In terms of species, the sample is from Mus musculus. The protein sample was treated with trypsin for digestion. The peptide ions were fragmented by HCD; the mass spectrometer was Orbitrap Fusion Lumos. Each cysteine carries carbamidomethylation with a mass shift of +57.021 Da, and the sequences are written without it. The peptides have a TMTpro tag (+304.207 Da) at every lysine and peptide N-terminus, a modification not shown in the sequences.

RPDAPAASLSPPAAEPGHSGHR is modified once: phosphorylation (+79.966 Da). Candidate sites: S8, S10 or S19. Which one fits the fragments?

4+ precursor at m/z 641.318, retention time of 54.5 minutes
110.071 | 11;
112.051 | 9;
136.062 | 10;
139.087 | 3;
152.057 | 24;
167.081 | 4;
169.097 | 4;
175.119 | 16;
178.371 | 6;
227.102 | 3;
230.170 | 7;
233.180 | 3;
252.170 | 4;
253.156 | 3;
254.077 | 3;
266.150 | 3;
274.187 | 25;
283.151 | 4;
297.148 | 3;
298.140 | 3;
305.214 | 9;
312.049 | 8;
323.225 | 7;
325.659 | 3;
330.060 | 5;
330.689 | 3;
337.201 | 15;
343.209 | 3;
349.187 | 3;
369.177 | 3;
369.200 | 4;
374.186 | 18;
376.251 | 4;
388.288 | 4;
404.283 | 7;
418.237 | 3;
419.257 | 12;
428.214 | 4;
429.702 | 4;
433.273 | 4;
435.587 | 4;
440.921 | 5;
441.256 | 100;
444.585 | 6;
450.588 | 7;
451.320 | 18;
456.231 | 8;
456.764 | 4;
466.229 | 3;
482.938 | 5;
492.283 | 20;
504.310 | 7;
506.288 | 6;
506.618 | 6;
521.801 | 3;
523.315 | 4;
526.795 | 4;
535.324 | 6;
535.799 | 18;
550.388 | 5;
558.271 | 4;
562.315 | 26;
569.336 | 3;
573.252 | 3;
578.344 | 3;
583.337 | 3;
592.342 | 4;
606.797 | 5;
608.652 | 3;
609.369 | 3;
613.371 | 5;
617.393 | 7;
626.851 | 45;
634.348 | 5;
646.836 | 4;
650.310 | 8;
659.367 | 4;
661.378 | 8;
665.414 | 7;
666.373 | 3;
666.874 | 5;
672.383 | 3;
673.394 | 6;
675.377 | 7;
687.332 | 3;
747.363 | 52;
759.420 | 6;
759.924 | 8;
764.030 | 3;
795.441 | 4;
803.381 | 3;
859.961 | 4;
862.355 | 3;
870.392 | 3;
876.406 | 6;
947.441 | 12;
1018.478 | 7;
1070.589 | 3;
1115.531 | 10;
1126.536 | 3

Position of the modification: S10. Written out: RPDAPAASLS[+79.9663]PPAAEPGHSGHR. Modification at S10 explains b8 2+ at 535.799, b9 2+ at 592.342 and b8 at 1070.589; modification at S8 does not. Placement on S10 fits y7 2+ at 374.186, y7 at 747.363 and y9 at 947.441; placement on S19 does not.

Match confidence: 0.98
Labelled peaks: 747.36: y7 | 626.85: b10-H3PO4 2+ | 492.28: b7 2+ | 374.19: y7 2+ | 535.80: b8 2+ | 175.12: y1 | 337.20: b3 2+ | 947.44: y9 | 110.07: imm H | 1115.53: y11 | 305.21: whole tag | 456.23: y4 | 650.31: y6 | 759.92: b13-H3PO4 2+ 13C | 675.38: b11-H3PO4 2+ | 1018.48: y10 | 876.41: y8 | 673.39: b3 | 759.42: b13-H3PO4 2+ | 606.80: y12 2+ | 369.20: y3 | 456.76: b6 2+ | 526.80: b8-H2O 2+ | 592.34: b9 2+ | 429.70: y8-H2O 2+ | 558.27: y11 2+ | 1070.59: b8 | 266.15: internal PPA | 466.23: internal PPAAE | 325.66: y6 2+ | 573.25: internal PGHSGH | 297.15: y5 2+ | 298.14: internal AEP | 369.18: internal PAAE | 583.34: b9-H2O 2+